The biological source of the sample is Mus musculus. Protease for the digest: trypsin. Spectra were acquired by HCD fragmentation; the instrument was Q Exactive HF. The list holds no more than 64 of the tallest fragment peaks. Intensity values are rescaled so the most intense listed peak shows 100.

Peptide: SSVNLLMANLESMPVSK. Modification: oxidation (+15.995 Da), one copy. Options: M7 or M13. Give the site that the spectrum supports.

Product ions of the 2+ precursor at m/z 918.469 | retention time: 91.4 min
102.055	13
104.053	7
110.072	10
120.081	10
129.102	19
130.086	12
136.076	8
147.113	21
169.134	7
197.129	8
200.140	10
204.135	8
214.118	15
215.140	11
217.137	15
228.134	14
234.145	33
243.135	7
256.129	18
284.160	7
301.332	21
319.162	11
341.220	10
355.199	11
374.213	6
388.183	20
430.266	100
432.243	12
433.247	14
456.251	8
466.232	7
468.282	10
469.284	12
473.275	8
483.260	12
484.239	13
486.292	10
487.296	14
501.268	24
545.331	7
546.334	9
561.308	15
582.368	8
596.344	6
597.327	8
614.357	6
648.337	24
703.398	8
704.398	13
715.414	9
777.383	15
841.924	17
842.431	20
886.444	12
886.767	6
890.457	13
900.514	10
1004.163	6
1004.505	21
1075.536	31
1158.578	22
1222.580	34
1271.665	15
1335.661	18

The ions y6 at 648.337, y9 at 1004.505 and y10 at 1075.536 fit M7 and not M13. M7 carries the modification: SSVNLLM[+15.9949]ANLESMPVSK.

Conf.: 99%
Annotated peaks: 102.055: imm E; 104.053: imm M; 129.102: y1-H2O; 130.086: y1-NH3; 147.113: y1; 169.134: internal-PV-CO; 197.129: internal-PV; 200.140: internal-NL-CO; 214.118: internal-VN; 215.140: internal-LE-CO; 228.134: internal-NL; 234.145: y2; 243.135: internal-LE; 256.129: b3-H2O; 284.160: internal-PVS; 341.220: internal-NLL; 374.213: internal-LLM[+15.9949]; 388.183: b4; 430.266: y4; 473.275: a5; 483.260: b5-H2O; 484.239: b5-NH3; 501.268: b5; 561.308: y5; 596.344: b6-H2O; 597.327: b6-NH3; 614.357: b6; 648.337: y6; 777.383: y7; 890.457: y8; 1004.505: y9; 1075.536: y10; 1158.578: y11-CH4SO; 1222.580: y11; 1271.665: y12-CH4SO; 1335.661: y12